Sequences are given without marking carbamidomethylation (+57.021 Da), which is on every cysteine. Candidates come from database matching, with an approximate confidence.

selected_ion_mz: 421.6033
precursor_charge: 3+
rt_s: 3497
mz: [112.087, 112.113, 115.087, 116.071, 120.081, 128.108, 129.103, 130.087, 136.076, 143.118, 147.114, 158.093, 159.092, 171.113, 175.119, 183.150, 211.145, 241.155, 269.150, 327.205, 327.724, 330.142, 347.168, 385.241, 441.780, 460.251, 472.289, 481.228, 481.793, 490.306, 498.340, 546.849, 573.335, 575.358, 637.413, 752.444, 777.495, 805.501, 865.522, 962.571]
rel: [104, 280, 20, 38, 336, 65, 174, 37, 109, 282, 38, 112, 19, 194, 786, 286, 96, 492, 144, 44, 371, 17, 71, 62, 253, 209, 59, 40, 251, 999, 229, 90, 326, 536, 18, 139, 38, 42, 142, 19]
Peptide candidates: {"LGLPLDRPLLR": 0.99}
Mods: none | Calculated monoisotopic mass: 1261.7870 Da | Mass error: +0.8 ppm | Residues the ladder does not order: P8-L10
Matched peaks: 490.306 -> y8++; 175.119 -> y1+; 575.358 -> y10++; 327.724 -> y5++; 183.150 -> LP-CO internal; 143.118 -> a2+; 441.780 -> y7++; 481.793 -> y8-NH3++; 498.340 -> y4+; 171.113 -> b2+; 865.522 -> y7-NH3+; 752.444 -> y6-NH3+; 158.093 -> y1-NH3+; 112.087 -> R-NH3 immonium; 211.145 -> LP internal; 546.849 -> y9++; 385.241 -> y6++; 327.205 -> y8+++; 962.571 -> y8-NH3+; 637.413 -> y5-NH3+

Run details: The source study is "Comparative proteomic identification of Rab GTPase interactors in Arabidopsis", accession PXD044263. The sample analysed here came from Arabidopsis thaliana. Conditions of this sample: strain: Col-0; material: roots; treatment: naphthyl acetic acid; dose: 5 µM; time: 3 days after treatment (17 days growth); medium: 0.3x Murashige and Skoog, 1% sucrose, liquid; extract: anti-GFP co-immunoprecipitation of crosslinked microsomes. Proteolysis was carried out with trypsin. The mass spectrometer was Q Exactive.